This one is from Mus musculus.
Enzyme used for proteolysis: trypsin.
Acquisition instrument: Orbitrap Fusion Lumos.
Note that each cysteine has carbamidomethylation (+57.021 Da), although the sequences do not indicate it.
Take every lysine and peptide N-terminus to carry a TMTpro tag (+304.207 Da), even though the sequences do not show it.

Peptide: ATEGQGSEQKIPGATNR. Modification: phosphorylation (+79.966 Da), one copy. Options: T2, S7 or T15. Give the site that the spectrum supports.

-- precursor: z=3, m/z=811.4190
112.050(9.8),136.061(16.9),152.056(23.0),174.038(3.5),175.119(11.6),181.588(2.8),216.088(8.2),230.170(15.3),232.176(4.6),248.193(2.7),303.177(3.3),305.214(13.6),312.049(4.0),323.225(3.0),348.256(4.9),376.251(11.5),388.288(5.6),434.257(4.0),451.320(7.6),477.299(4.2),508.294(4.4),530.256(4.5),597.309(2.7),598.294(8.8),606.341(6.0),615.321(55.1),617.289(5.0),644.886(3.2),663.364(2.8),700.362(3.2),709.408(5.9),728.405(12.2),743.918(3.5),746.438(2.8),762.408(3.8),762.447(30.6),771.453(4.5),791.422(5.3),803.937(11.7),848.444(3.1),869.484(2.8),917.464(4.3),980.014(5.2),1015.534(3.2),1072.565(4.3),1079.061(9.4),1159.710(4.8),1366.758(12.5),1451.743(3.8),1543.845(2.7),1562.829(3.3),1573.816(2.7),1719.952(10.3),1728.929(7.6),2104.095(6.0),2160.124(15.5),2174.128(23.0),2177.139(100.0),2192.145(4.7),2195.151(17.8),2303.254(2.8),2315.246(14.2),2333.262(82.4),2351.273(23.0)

Answer: S7 (ATEGQGS[Phospho]EQKIPGATNR). On the basis of b2 at 477.299, b3 at 606.341 and b5 at 791.422, the site that fits is S7, not T2. Checked against y6 at 615.321, y10(2+) at 709.408 and y7 at 728.405: S7 fits, no fit for T15.

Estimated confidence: almost certain, 99%
Interpreted peaks: y1 +R 175.119, y6 615.321, y7 +I 728.405, y9(2+) +QK 644.886, y10(2+) +E 709.408, b1 +A 376.251, b2 +T 477.299, b3 +E 606.341, b4 +G 663.364, b5 +Q 791.422, b6 +G 848.444, y6-H2O 597.309, y6-NH3 598.294, y11-H3PO4(2+) 743.918, y12-H3PO4 1543.845, y14-H3PO4 1728.929, y16-H3PO4(2+) 980.014, b7-H3PO4 917.464, b10-H3PO4(2+) 803.937, b11-H3PO4 1719.952, a1 348.256, cleaved tag 305.214